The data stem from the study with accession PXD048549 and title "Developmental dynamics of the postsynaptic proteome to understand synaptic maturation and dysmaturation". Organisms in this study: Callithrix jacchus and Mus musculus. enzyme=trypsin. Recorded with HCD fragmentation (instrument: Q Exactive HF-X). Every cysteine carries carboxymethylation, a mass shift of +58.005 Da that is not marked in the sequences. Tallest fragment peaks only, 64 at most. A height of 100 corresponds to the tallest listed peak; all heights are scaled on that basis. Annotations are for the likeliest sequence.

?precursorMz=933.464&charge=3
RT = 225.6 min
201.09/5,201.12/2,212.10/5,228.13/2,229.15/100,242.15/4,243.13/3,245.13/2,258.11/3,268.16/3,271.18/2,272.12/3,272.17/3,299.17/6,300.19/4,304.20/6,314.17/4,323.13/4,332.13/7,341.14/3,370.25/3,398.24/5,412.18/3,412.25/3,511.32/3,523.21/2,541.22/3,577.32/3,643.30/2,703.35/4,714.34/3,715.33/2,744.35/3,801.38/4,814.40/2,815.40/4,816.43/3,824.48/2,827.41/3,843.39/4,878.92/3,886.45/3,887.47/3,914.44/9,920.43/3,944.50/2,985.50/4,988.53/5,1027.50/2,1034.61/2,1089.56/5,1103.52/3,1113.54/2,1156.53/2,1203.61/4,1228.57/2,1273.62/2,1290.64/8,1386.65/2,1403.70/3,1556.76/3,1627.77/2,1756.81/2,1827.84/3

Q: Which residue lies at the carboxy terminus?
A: Residue: leucine or isoleucine (L/I).

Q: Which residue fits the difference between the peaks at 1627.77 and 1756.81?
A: Delta = 129.04; match: glutamate (E) (residue mass 129.04).

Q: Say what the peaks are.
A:
ion	m/z
y2	229.15
y3	300.19
b3	242.15
b4	299.17
b5	398.24
b6	511.32
b8	801.38
b10	985.50
b11	1113.54
b12	1228.57
b15	1556.76
b16	1627.77
b16++	814.40
b17	1756.81
b17++	878.92
b18++	914.44
a4	271.18
int(EA)	201.09
int(AGV)	228.13
int(EL)	243.13
int(AEG)	258.11
int(EAA)	272.12
int(ELA)	314.17

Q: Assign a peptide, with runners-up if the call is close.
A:
1. VAAGVLCELAQDKEAAEAIEAEGATAPL | 0.99